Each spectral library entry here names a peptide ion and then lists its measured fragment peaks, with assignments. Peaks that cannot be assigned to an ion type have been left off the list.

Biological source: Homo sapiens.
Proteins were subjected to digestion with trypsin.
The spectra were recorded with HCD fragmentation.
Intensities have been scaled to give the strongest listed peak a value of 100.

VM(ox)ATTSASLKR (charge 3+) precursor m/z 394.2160
• 145.096/26 internal AT-CO
• 155.081/35 internal AT-H2O
• 173.092/73 internal AT
• 175.118/23 y1+
• 183.112/21 b2-CH4SO+
• 191.084/39 internal M(ox)A-CO
• 219.079/44 internal M(ox)A
• 247.110/40 b2+
• 252.169/24 y4++
• 303.215/43 y2+
• 372.884/53 precursor-CH4SO+++
• 381.726/34 y7++
• 416.300/33 y3+
• 432.251/72 y8++
• 458.767/24 y9-H2O++
• 467.769/49 y9++
• 503.330/75 y4+
• 509.286/29 y10-CH4SO++
• 541.286/32 y10++
• 574.369/49 y5+
• 661.399/66 y6+
• 762.448/100 y7+
• 863.498/45 y8+
Certainty: 99%

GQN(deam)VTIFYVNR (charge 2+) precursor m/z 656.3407
• 120.081/3 F immonium
• 169.061/34 b2-NH3+
• 175.120/8 y1+
• 186.088/49 b2+
• 187.144/4 internal TI-CO
• 215.142/4 internal TI
• 272.136/7 y2-NH3+
• 283.104/4 b3-H2O+
• 284.089/37 b3-NH3+
• 289.163/7 y2+
• 298.141/4 internal N(deam)VT-H2O
• 301.115/58 b3+
• 316.152/4 internal N(deam)VT
• 371.208/3 y3-NH3+
• 372.189/7 a4+
• 383.156/4 b4-NH3+
• 388.233/14 y3+
• 400.182/4 b4+
• 551.295/37 y4+
• 698.365/79 y5+
• 811.454/37 y6+
• 912.496/100 y7+
• 1011.572/19 y8+
• 1126.589/34 y9+
Certainty: 99%